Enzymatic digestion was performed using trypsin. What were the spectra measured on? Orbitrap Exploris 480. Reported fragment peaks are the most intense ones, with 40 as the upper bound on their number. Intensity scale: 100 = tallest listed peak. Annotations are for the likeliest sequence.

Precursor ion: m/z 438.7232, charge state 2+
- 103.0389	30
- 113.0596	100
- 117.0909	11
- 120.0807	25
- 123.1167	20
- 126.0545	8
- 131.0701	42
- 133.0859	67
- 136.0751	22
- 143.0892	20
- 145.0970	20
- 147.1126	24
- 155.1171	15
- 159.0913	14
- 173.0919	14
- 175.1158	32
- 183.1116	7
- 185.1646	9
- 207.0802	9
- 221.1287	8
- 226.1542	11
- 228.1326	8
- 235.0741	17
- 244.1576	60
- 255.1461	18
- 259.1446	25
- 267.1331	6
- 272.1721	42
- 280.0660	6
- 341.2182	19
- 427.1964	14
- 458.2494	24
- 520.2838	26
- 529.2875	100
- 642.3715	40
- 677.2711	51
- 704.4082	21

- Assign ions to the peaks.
  - y1 +R, 175.1158
- y2 +P, 272.1721
- y3 +W, 458.2494
- y4 +A, 529.2875
- y5 +I, 642.3715
- b2 +M[Oxidation]S, 235.0741
- y2-NH3, 255.1461
- a2, 207.0802
- Imm-W, 159.0913

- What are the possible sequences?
  M[Oxidation]SIAWPR
Est. probability: 99%

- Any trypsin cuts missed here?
  No, none.

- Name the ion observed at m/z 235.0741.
  The ion observed at m/z 235.0741 is b2. It represents the first 2 residues (MS), charge 1+.

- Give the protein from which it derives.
  Beta-glucosidase 23 (BGLU23, Q9SR37), residues 112 to 118 (not unique: other genes encoding it, 1).

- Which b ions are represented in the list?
  b2.